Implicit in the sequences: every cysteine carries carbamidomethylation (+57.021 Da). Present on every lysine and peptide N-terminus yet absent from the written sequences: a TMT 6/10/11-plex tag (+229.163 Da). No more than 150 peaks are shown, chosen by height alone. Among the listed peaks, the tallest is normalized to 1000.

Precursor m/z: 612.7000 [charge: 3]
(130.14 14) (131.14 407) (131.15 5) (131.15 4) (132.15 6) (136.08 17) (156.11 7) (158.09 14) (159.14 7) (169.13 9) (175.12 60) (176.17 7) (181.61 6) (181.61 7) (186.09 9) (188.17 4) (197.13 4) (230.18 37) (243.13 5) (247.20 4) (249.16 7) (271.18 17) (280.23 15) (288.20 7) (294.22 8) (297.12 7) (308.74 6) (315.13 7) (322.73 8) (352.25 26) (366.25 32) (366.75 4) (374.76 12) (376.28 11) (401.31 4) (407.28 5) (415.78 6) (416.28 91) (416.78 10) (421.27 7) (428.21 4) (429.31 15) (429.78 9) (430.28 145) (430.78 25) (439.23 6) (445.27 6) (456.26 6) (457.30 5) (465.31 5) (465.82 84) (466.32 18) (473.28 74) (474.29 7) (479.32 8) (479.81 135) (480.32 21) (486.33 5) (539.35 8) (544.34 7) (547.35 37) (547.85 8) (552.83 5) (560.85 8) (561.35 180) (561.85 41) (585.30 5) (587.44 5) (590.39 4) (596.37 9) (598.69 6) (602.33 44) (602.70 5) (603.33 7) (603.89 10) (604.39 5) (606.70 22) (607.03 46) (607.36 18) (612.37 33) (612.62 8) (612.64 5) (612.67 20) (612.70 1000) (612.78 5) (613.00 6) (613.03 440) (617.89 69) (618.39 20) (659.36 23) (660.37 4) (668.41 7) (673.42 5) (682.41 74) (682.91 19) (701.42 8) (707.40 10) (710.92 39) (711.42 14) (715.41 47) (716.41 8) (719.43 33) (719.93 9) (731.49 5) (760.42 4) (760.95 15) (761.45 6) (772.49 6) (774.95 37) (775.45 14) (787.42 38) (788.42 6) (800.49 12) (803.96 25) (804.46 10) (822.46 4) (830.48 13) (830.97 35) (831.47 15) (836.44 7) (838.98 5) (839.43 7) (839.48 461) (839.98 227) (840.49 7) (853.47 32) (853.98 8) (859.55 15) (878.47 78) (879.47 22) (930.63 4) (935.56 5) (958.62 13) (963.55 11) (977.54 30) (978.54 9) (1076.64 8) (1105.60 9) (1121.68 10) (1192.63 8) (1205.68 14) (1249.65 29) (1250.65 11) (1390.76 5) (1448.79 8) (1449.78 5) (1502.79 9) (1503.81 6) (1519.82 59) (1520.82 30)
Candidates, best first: {"KGSQVYIEGQLR": 0.99}
Molecular formula: C76[13C]8H140N20[15N]2O23
Error: +6.0 ppm
Cleavages seen: 11 of 11
Measured neutral mass: 1835.078 Da
Annotation: 175.12: y1, 288.20: y2, 473.28: y4, 602.33: y5, 715.41: y6, 878.47: y7, 977.54: y8, 1105.60: y9, 1192.63: y10, 1249.65: y11, 587.44: b1, 294.22: b1++, 322.73: b2++, 731.49: b3, 366.25: b3++, 859.55: b4, 430.28: b4++, 958.62: b5, 479.81: b5++, 1121.68: b6, 561.35: b6++, 617.89: b7++, 682.41: b8++, 710.92: b9++, 774.95: b10++, 158.09: y1-NH3, 271.18: y2-NH3, 456.26: y4-NH3, 585.30: y5-NH3, 421.27: b4-H2O++, 552.83: b6-NH3++, 930.63: a5, 606.70: parent-H2O+++, 607.03: parent-NH3+++, 612.70: parent+++, 186.09: GQ internal, 243.13: IE internal, 297.12: EGQ-H2O internal, 315.13: EGQ internal, 136.08: Y immonium, 130.14: reporter ion, 131.14: reporter ion, 131.15: reporter ion, 131.15: reporter ion, 132.15: reporter ion iso1, 366.75: b3++ iso1, 430.78: b4++ iso1, 474.29: y4 iso1, 480.32: b5++ iso1, 561.85: b6++ iso1, 603.33: y5 iso1, 607.36: parent-NH3+++ iso1, 613.03: parent+++ iso1, 618.39: b7++ iso1, 682.91: b8++ iso1, 711.42: b9++ iso1, 716.41: y6 iso1, 775.45: b10++ iso1, 879.47: y7 iso1, 978.54: y8 iso1, 1250.65: y11 iso1

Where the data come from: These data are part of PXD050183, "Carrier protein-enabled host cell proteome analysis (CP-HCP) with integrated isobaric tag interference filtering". Derived from Escherichia coli. Sample details: strain: DH5-alpha; material: cell lysate digest; medium: LB broth. Digestion of the proteins employed trypsin. Instrument: Orbitrap Fusion, HCD.